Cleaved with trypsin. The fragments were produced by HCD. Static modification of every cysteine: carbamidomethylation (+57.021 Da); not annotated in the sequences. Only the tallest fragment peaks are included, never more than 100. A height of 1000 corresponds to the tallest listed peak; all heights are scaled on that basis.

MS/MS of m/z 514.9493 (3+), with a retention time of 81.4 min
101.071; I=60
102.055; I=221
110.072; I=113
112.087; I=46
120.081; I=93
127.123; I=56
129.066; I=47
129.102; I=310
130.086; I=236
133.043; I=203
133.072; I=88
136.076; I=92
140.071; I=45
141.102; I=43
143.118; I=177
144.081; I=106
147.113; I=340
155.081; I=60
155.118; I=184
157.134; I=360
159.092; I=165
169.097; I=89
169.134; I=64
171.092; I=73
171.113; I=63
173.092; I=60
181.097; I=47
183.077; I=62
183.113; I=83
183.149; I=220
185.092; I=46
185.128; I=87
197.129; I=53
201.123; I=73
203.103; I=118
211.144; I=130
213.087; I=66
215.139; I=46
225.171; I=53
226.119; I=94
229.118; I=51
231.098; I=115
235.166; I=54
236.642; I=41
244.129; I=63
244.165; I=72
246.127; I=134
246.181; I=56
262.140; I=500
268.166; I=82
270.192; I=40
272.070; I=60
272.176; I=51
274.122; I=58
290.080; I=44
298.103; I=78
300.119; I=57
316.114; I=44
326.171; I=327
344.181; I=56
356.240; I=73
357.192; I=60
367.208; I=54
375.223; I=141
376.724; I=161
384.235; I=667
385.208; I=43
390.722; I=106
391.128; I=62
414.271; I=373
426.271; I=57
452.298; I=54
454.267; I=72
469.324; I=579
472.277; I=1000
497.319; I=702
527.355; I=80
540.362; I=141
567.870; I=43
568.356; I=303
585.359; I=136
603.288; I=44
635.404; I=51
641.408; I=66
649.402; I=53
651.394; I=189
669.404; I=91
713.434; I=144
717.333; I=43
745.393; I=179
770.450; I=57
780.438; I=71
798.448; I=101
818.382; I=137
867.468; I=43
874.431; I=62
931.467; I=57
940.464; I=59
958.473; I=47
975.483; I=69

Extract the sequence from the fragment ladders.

Neutral precursor mass: 1541.826 Da, from m/z 514.9493 at charge 3+.

Beginning at water plus a proton (19.018), read the y ions from the C-terminus:
y1 147.113: +128.095 = K
y2 262.140: +115.027 = D
y3 375.223: +113.083 = L/I
y4 472.277: +97.054 = P
y5 585.359: +113.082 = L/I
y6 745.393: +160.034 = C(+57.02)
y7 874.431: +129.038 = E
y8 975.483: +101.052 = T
MH+ exceeds the last y ion by 567.35, corresponding to a stretch of undetermined residues

Take a proton (1.007) as the start and read the b series from the N-terminus:
b2 270.192: +269.185 = a gap that may be L/I + R (this step gives no order)
b3 384.235: +114.043 = N
b4 497.319: +113.084 = L/I
b5 568.356: +71.037 = A
b6 669.404: +101.048 = T
b7 798.448: +129.044 = E
b8 958.473: +160.025 = C(+57.02)

The steps fix [269.185]NLATECLPLDK, where a mass stands for residues that they leave open. Each L may be isoleucine.

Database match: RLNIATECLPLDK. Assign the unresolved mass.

269.185: RL, 269.185 by calculation
Total: 1541.824 Da calculated, 1541.826 Da from the precursor.

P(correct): 99%
Marked peaks:
- y4, 472.277
- b4, 497.319
- b3, 384.235
- a4, 469.324
- y2, 262.140
- IA-CO internal, 157.134
- y1, 147.113
- PLD internal, 326.171
- y1-H2O, 129.102
- b5, 568.356
- y1-NH3, 130.086
- immonium E, 102.055
- LP-CO internal, 183.149
- immonium C(cam), 133.043
- b6-H2O, 651.394
- y6, 745.393
- a5, 540.362
- y3, 375.223
- y5, 585.359
- CL-CO internal, 246.127
- LP internal, 211.144
- TE-CO internal, 203.103
- TE internal, 231.098
- b7-H2O 2+, 390.722
- b7, 798.448
- b6, 669.404
- IA internal, 185.128
- a3, 356.240
- LD-CO internal, 201.123
- y4-H2O, 454.267
- b7-H2O, 780.438
- y8, 975.483
- TE-H2O internal, 213.087
- a6, 641.408
- y2-H2O, 244.129
- TEC internal, 391.128
- y7, 874.431
- AT-H2O internal, 155.081
- AT internal, 173.092
- EC-H2O internal, 272.070
- b8-H2O, 940.464
- CL internal, 274.122
- a7, 770.450
- b3-NH3, 367.208
- LD internal, 229.118
- b8, 958.473
- immonium R-NH3, 112.087
- EC internal, 290.080
- y4 2+, 236.642
- b2, 270.192